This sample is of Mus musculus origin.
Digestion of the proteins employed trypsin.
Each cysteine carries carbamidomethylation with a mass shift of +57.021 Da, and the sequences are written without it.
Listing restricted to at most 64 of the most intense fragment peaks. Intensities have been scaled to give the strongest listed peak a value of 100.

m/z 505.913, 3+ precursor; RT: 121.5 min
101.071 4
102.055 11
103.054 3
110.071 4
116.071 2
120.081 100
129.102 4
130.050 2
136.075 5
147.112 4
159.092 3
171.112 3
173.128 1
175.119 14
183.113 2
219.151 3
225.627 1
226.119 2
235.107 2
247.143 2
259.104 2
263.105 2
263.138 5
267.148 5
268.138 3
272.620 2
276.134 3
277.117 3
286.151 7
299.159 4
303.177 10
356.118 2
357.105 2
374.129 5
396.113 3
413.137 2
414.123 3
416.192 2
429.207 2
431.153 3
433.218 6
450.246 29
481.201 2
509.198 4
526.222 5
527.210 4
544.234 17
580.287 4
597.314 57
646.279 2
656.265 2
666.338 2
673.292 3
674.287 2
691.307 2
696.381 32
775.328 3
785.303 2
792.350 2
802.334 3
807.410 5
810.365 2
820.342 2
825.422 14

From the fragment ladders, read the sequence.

Precursor at m/z 505.913 and 3+, hence neutral mass 1514.717 Da.

y series from the C-terminal end, starting value H2O + H+ (19.018):
y1 175.119: +156.101 = R
y2 303.177: +128.058 = Q
y3 450.246: +147.069 = F
y4 597.314: +147.068 = F
y5 696.381: +99.067 = V
y6 825.422: +129.041 = E
Delta mass, final y ion to intact peptide (MH+): 690.30 = a stretch that the mass alone does not identify

b ions in order from the N-terminus, measured from a proton (1.007):
b2 171.112: +170.105 = a gap that fits A + V, or G + L/I (order open)
b 429.207: +258.095 = maybe E + E
b 544.234: +115.027 = D
b 691.307: +147.073 = F
b 820.342: +129.035 = E

Putting the steps together: [170.105][258.095]DFEVFFQR. This is not a full sequence.

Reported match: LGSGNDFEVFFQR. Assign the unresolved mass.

LG accounts for the 170.105 gap (calc. 170.106).
SGN accounts for the 258.095 gap (calc. 258.096).
Total: 1514.715 Da calculated, 1514.717 Da from the precursor.

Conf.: 0.99
Ion assignments: 175.119 is y1; 303.177 is y2; 450.246 is y3; 225.627 is y3²⁺; 597.314 is y4; 299.159 is y4²⁺; 696.381 is y5; 825.422 is y6; 171.112 is b2; 429.207 is b5; 544.234 is b6; 691.307 is b7; 820.342 is b8; 286.151 is y2-NH3; 433.218 is y3-NH3; 580.287 is y4-NH3; 807.410 is y6-H2O; 526.222 is b6-H2O; 527.210 is b6-NH3; 673.292 is b7-H2O; 802.334 is b8-H2O; 792.350 is a8; 219.151 is internal VF-CO; 247.143 is internal VF; 259.104 is internal SGN; 276.134 is internal FQ; 277.117 is internal FE; 374.129 is internal SGND; 101.071 is imm. Q; 102.055 is imm. E; 120.081 is imm. F